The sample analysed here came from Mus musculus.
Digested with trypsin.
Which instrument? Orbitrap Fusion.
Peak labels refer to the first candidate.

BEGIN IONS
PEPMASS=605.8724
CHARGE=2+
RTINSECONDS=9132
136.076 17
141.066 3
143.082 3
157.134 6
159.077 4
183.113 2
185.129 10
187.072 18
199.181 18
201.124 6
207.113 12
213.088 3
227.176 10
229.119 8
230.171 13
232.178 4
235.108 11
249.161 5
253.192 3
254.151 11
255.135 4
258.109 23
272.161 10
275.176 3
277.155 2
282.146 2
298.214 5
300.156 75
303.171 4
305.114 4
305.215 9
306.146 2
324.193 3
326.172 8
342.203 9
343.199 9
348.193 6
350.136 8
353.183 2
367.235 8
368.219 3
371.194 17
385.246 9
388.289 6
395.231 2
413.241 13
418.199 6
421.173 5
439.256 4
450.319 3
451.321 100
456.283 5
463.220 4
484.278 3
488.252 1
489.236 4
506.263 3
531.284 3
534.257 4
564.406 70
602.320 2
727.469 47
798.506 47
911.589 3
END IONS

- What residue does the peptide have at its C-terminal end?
  K, lysine.

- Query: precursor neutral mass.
  1209.730 Da, i.e. (m/z − 1.00728) × 2.

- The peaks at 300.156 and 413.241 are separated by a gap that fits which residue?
  Subtraction gives 113.085, which matches the residue mass of leucine or isoleucine (L/I) (113.084).

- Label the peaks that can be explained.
  y1	451.32
y2	564.41
y3	727.47
y4	798.51
y5	911.59
b2	187.07
b3	300.16
b4	413.24
b5	484.28
b3-H2O	282.15
b4-H2O	395.23
a2	159.08
a3	272.16
a4	385.25
a5	456.28
internal IA-CO	157.13
internal IA	185.13
internal LI-CO	199.18
internal DL-CO	201.12
internal AY-CO	207.11
internal LI	227.18
internal DL	229.12
internal AY	235.11
internal YL-CO	249.16
internal YL	277.16
internal LIA	298.21
internal DLI	342.20
internal IAY	348.19
Y immonium	136.08
intact tag	305.22

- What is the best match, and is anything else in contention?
  ADLIAYLK(tmtpro)
Confidence in the match: 99%
Close rivals: n/a

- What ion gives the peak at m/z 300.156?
  It is b3 at m/z 300.156: the first 3 residues (ADL), charge 1+.

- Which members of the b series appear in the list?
  b2, b3, b4 and b5.